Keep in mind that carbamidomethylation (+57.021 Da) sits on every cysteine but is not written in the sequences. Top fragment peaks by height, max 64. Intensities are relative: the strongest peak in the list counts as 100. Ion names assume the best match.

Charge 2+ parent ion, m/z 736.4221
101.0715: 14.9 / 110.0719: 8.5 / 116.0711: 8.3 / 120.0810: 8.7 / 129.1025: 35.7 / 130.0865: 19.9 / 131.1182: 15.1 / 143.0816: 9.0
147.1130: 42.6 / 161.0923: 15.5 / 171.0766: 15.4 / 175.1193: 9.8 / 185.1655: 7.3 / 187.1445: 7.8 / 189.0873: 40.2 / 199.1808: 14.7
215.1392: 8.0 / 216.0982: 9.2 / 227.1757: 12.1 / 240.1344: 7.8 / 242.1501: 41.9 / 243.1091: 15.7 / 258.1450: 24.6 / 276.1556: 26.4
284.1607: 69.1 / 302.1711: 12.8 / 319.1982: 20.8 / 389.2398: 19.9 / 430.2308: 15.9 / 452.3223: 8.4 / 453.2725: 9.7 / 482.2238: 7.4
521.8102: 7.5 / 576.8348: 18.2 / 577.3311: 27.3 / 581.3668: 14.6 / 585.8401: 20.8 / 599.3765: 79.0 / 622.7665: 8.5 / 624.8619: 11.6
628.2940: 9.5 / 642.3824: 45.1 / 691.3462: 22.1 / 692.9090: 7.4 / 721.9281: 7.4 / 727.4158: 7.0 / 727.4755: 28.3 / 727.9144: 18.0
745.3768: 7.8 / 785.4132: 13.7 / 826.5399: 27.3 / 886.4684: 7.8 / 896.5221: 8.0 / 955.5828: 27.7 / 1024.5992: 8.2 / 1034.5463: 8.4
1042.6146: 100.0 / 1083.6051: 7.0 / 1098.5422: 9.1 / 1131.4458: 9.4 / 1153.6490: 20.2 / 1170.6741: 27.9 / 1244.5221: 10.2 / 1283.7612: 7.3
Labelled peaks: y1 +K at 147.1130, y2 +E at 276.1556, y3 +L at 389.2398, y5 +PI at 599.3765, y6 +K at 727.4755, y7 +V at 826.5399, y8 +E at 955.5828, y9 +S at 1042.6146, y9^2+ at 521.8102, y10 +Q at 1170.6741, y10^2+ at 585.8401, y11 +L at 1283.7612, y11^2+ at 642.3824, y12^2+ +T at 692.9090, b2 +ST at 189.0873, b3 +L at 302.1711, b4 +Q at 430.2308, b7 +SEV at 745.3768, b10 +KPI at 1083.6051, y1-H2O at 129.1025, y1-NH3 at 130.0865, y2-H2O at 258.1450, y5-H2O at 581.3668, y9-H2O at 1024.5992, y10-NH3 at 1153.6490, y10-H2O^2+ at 576.8348, y10-NH3^2+ at 577.3311, b2-H2O at 171.0766, b3-H2O at 284.1607, b6-H2O at 628.2940, a2 at 161.0923, parent-H2O^2+ at 727.4158, parent-NH3^2+ at 727.9144, internal TL-CO at 187.1445, internal IL-CO at 199.1808, internal TL at 215.1392, internal QS at 216.0982, internal IL at 227.1757, internal LQ at 242.1501, internal KPIL at 452.3223, internal PILE at 453.2725, imm Q at 101.0715
Candidate peptides: {"STLQSEVKPILEK": "confident"}
Mods: none
Mass error: +0.2 ppm
Explained intensity: 81%
Bond coverage: 11 of 12
Taxon: Homo sapiens
Order not shown by the fragments: P9-I10

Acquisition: The sample analysed here came from Homo sapiens. Conditions of this sample: material: bladder tissue; method: LC-MS/MS, Q Exactive HF. The method of fragmentation was HCD.